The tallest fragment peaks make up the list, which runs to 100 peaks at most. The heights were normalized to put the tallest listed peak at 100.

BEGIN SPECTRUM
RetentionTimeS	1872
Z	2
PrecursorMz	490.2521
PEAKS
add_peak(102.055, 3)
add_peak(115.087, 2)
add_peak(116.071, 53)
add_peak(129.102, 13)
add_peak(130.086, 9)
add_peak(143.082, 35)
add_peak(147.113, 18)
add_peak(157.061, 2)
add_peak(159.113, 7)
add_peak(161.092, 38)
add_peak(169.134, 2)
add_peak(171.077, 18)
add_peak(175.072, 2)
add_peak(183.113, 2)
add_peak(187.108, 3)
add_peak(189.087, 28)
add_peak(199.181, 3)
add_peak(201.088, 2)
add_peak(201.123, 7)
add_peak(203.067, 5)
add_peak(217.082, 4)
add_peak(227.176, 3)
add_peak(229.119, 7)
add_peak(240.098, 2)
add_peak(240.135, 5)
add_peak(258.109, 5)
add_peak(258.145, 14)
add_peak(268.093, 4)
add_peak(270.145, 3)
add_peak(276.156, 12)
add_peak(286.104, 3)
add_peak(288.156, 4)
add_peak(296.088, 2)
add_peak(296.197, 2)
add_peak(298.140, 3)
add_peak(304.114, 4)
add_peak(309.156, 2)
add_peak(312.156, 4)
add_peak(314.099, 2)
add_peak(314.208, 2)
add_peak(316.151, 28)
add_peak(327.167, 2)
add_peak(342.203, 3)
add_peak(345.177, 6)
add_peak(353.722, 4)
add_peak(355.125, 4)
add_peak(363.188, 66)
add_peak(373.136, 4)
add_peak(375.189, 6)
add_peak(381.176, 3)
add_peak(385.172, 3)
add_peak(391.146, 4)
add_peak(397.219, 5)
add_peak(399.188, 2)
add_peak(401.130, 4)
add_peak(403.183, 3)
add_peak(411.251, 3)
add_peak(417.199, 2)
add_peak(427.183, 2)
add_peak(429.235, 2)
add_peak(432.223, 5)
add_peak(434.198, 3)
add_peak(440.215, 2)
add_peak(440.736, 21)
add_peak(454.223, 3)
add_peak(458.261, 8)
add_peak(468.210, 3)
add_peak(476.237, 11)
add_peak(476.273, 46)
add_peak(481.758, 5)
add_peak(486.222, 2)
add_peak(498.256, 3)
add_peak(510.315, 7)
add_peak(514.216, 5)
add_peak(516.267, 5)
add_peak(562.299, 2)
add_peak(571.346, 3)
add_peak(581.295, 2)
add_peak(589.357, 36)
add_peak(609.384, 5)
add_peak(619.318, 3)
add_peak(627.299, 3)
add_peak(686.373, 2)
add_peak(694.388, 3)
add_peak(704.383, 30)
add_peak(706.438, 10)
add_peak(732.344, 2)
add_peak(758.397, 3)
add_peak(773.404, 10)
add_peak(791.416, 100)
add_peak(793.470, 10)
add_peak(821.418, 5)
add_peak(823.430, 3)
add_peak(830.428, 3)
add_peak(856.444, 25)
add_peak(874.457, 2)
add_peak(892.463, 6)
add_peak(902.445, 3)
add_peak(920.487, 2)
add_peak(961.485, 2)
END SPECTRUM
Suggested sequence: STSDILSEK (very strong)
Molecular formula: C40H70N10O18
Theoretical neutral mass: 978.4870 Da
Error: +2.7 ppm
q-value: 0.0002
Protein match: Zinc finger C3H1 domain-containing protein (ZFC3H1, O60293)
Protein positions: 352-360
What each peak is: 147.113 y1 | 276.156 y2 | 363.188 y3 | 476.273 y4 | 589.357 y5 | 704.383 y6 | 791.416 y7 | 892.463 y8 | 189.087 b2 | 391.146 b4 | 129.102 y1-H2O | 130.086 y1-NH3 | 258.145 y2-H2O | 345.177 y3-H2O | 458.261 y4-H2O | 571.346 y5-H2O | 686.373 y6-H2O | 773.404 y7-H2O | 874.457 y8-H2O | 171.077 b2-H2O | 258.109 b3-H2O | 373.136 b4-H2O | 486.222 b5-H2O | 161.092 a2 | 175.072 internal SD-CO | 183.113 internal LS-H2O | 199.181 internal IL-CO | 201.123 internal LS | 203.067 internal SD | 217.082 internal SE | 227.176 internal IL | 229.119 internal DI | 286.104 internal TSD-H2O | 296.197 internal ILS-H2O | 298.140 internal SDI-H2O | 304.114 internal TSD | 314.208 internal ILS | 316.151 internal SDI | 342.203 internal DIL | 417.199 internal TSDI | 429.235 internal SDIL | 102.055 imm(E)

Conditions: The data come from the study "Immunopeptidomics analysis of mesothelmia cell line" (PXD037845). The biological material was derived from Homo sapiens. Protease digestion: not performed. The mass spectrometer used for acquisition was Orbitrap Fusion.